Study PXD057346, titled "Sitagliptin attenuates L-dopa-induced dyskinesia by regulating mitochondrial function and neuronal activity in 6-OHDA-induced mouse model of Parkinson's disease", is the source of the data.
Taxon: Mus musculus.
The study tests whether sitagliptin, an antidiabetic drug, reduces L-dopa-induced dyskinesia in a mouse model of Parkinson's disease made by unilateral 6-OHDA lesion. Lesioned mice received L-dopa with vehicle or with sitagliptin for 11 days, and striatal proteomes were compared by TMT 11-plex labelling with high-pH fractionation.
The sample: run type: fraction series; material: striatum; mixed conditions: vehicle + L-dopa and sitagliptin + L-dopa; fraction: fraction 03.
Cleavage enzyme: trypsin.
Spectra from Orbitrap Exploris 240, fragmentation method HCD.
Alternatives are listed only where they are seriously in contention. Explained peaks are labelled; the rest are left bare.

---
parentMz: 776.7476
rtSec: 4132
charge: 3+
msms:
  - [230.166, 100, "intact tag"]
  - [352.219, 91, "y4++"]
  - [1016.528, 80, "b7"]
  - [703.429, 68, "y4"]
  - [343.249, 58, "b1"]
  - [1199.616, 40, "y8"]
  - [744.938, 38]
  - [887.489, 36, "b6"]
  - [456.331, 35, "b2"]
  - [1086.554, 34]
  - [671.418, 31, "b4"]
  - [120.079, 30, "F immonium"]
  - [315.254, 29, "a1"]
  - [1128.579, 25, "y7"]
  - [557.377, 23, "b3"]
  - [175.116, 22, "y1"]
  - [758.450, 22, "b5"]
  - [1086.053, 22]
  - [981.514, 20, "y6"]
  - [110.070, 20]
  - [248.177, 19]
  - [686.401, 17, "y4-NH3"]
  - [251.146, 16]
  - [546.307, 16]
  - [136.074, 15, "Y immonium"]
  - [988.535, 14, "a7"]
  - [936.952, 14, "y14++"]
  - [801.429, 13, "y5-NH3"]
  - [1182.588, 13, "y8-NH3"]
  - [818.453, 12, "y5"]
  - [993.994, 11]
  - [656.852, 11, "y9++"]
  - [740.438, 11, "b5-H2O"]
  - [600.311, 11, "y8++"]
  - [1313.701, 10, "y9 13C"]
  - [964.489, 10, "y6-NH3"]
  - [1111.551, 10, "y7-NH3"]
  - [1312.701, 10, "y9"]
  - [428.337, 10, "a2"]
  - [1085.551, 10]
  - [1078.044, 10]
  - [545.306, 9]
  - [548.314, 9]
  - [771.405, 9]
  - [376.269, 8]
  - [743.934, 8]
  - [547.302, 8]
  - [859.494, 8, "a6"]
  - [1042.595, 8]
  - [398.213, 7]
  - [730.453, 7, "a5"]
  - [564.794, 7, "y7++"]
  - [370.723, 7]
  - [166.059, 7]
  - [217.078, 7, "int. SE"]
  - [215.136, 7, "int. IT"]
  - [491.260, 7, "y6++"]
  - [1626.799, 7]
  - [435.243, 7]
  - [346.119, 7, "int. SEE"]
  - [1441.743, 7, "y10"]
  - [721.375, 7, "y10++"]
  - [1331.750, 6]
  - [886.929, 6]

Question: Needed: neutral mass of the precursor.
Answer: 2327.221 Da [(m/z − 1.00728) × 3].

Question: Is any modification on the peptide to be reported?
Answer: Yes, modified as follows: a TMT 6/10/11-plex tag on the N-terminus, deamidation on N12 and a TMT 6/10/11-plex tag on K15.

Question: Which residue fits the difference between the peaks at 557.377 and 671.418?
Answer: It works out to 114.041, which fits asparagine (N) (residue mass 114.043).

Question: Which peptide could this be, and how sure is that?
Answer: {"(tmt)-LITNSEEIAFYN(deam)GNK(tmt)R": "confident, 99%"}